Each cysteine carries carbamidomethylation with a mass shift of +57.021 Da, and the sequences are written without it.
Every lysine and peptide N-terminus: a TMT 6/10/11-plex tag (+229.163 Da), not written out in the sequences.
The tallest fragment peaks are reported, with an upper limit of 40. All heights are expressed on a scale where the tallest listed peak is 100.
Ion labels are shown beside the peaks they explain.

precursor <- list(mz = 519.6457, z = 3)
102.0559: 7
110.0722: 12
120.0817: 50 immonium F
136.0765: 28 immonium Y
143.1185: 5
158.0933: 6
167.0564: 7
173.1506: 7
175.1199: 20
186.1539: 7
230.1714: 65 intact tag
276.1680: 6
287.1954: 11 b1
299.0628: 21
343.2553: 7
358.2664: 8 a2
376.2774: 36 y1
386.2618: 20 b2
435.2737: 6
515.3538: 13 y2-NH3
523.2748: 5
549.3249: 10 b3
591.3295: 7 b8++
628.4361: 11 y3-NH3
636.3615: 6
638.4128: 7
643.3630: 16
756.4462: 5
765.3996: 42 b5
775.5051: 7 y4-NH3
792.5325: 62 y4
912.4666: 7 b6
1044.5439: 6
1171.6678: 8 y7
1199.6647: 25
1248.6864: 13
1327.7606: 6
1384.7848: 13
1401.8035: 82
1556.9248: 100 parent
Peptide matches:
1. GVYTDFLRK (0.99)
PTMs: only the fixed ones
Theoretical neutral mass: 1555.9128 Da
Mass error: +1.6 ppm
Intensity explained: 62%
Taxon: Cupriavidus necator
Observed mass: 1555.915 Da

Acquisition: The analysed material came from Cupriavidus necator H16. Experimental condition: strain: H16; material: cells. The digesting enzyme was trypsin. The spectra were recorded on Q Exactive. Charge deconvolution was applied to those fragments whose charge was readable.